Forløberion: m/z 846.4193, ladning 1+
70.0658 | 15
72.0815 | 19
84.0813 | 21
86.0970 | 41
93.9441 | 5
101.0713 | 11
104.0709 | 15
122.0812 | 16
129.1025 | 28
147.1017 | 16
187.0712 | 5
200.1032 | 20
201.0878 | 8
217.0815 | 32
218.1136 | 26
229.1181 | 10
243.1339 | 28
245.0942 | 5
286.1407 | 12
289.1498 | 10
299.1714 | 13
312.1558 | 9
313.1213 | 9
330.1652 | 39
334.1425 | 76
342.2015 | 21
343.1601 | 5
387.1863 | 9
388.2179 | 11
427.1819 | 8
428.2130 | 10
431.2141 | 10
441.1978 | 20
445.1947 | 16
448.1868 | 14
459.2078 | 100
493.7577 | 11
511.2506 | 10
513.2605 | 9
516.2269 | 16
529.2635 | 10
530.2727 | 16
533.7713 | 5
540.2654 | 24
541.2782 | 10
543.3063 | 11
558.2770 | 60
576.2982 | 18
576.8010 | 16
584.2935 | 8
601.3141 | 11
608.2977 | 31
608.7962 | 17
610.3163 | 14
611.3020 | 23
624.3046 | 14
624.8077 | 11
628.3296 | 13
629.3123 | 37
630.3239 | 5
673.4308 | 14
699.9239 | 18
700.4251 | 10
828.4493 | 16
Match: SEIEVAQA
Est. probability: 0.99
Modifications: none
Calculated mass: 845.4131 Da
Matched intensity: 46%
Bonds covered: 5 of 7
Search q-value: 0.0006
Protein: Microtubule-associated protein 4 (MAP4, P27816)
Position in protein: 414-421
Protein's organism: Homo sapiens
Order taken from the database: S1-E2, Q7-A8
Fragment assignments: [(72.08, "Imm-V"), (86.10, "Imm-L/I"), (101.07, "Imm-Q"), (200.10, "y2-H2O"), (217.08, "b2"), (218.11, "y2"), (289.15, "y3"), (299.17, "internal VAQ"), (330.17, "b3"), (342.20, "internal IEV"), (388.22, "y4"), (428.21, "internal EVAQ"), (431.21, "a4"), (441.20, "b4-H2O"), (459.21, "b4"), (540.27, "b5-H2O"), (558.28, "b5"), (601.31, "a6"), (611.30, "b6-H2O"), (629.31, "b6")]

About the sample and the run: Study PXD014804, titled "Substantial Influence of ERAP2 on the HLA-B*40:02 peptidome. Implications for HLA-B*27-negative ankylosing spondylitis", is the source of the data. Origin (species): Homo sapiens. Digestion enzyme: none used. Setup: Q Exactive, HCD.